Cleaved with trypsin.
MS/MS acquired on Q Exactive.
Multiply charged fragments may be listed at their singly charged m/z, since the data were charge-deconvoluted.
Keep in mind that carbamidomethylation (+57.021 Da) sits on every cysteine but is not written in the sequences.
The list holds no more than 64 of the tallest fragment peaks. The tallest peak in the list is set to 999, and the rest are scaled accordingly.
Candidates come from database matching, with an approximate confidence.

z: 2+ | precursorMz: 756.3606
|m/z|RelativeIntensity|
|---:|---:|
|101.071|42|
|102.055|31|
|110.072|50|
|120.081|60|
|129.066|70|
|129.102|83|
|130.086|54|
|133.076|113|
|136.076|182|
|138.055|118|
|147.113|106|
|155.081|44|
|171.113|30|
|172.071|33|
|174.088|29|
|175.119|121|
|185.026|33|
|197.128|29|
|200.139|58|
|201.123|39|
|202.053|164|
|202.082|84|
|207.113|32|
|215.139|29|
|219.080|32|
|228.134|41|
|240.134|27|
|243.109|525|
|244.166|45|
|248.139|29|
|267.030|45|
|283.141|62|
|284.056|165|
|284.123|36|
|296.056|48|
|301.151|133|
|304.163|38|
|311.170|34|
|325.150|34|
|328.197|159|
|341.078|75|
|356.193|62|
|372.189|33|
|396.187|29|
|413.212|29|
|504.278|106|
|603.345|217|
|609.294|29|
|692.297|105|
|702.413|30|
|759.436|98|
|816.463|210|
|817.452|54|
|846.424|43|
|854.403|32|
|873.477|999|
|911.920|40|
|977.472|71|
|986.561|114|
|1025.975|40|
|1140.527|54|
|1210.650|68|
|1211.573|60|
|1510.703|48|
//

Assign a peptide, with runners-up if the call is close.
{"NSVAYMDQATGNLK": "secure, 99%"}

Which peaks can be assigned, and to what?
  101.071 imm Q
  129.102 y(1)-H2O+
  130.086 y(1)-NH3+
  136.076 imm Y
  147.113 y(1)+
  174.088 a(2)+
  202.082 b(2)+
  283.141 b(3)-H2O+
  284.123 b(3)-NH3+
  301.151 b(3)+
  372.189 b(4)+
  603.345 y(6)+
  846.424 y(8)+
  977.472 y(9)+
  1140.527 y(10)+
  1211.573 y(11)+